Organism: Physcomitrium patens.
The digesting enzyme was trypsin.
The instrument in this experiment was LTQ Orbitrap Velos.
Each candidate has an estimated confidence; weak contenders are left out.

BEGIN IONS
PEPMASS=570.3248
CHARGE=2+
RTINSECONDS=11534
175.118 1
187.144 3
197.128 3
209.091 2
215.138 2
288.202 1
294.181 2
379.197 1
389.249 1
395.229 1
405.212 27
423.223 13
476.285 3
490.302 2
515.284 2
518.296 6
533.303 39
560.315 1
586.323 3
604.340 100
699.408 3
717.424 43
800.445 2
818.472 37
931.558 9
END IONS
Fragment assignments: y1 (175.118); y2 (288.202); y3 (389.249); y4 (476.285); y5 (533.303); y6 (604.340); y7 (717.424); y8 (818.472); y9 (931.558); b2 (209.091); b4 (423.223); y7-H2O (699.408); b4-H2O (405.212); b5-H2O (518.296); a3 (294.181); a4 (395.229); int IT-CO (187.144); int IT-H2O (197.128); int IT (215.138)
Candidate peptides:
* [Gln->pyro-Glu]-QPITLAGSTLR, probability 0.50
* [Gln->pyro-Glu]-QPLTLAGSTLR, probability 0.50
Precursor neutral mass: 1138.635 Da